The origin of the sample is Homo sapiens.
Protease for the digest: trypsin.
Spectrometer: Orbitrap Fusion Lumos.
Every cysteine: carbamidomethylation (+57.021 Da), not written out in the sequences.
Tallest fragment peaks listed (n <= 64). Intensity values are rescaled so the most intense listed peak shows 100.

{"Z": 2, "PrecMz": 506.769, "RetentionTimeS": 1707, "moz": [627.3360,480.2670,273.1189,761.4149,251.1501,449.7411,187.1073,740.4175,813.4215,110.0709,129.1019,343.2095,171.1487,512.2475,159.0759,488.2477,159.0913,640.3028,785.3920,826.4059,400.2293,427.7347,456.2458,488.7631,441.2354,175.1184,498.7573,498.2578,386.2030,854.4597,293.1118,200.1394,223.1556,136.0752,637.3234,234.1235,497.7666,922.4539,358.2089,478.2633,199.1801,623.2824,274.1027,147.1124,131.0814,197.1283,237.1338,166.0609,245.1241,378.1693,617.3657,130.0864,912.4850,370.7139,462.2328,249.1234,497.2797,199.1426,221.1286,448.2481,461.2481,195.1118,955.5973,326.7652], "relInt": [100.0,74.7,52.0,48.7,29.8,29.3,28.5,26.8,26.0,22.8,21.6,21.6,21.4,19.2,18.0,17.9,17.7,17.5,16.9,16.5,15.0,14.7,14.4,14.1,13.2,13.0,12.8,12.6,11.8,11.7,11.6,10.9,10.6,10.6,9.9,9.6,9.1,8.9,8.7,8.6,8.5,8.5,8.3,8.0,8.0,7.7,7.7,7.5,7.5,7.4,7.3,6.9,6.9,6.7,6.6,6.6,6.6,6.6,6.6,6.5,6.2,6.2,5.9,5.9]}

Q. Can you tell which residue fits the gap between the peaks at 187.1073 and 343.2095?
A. The separation is 156.1022, consistent with arginine (R) at residue mass 156.1011.

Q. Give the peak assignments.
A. 187.11 [y2]; 343.21 [y3]; 480.27 [y4]; 627.34 [y5]; 740.42 [y6]; 370.71 [y6++]; 854.46 [y7]; 427.73 [y7++]; 456.25 [y8++]; 159.08 [b2]; 273.12 [b3]; 386.20 [b4]; 131.08 [a2]; 245.12 [a3]; 358.21 [a4]; 497.77 [parent-H2O++]; 498.26 [parent-NH3++]; 441.24 [internal FHR]; 110.07 [Imm-H]; 498.76 [parent-NH3++ iso1]

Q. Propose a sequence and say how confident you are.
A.
- TGNLFHRPA (99%)